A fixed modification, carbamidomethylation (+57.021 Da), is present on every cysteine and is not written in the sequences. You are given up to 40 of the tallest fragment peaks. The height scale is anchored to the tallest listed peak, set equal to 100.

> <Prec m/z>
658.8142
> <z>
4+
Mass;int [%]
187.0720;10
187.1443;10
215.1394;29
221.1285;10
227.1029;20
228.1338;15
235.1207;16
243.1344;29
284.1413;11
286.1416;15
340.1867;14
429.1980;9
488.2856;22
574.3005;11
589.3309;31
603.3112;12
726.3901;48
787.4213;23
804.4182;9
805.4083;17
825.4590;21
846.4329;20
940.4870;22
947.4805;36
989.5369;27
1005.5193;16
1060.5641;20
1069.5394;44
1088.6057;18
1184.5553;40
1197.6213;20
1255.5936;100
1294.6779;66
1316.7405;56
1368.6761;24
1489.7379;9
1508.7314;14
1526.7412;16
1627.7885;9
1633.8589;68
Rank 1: LEADVADGSFTGTIADEDVHTALER (prob. 99%)
PTMs: none
Precursor error: -0.9 ppm
Matched intensity: 44%
Protein: Argininosuccinate lyase (argH, A0ABY3ZA43)
Location: 72-96
Taxon: Streptomyces rimosus
Ions assigned:
m/z 1255.59: y11
m/z 726.39: y6
m/z 1184.56: y10
m/z 589.33: y5
m/z 215.14: a2
m/z 243.13: b2
m/z 1368.68: y12
m/z 940.49: y8
m/z 488.29: y4
m/z 825.46: y7
m/z 1526.74: y14
m/z 286.14: int(ADV)
m/z 1508.73: y14-H2O
m/z 187.07: int(AD)
m/z 429.20: b4
m/z 1627.79: y15

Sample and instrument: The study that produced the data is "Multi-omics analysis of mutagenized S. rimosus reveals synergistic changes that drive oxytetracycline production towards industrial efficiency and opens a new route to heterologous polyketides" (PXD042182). The specimen is from Streptomyces rimosus subsp. rimosus. Experimental condition: material: cells. For digestion, trypsin was used. MS used: Q Exactive HF. Fragments with a clear isotope pattern were recalculated as singly charged ions.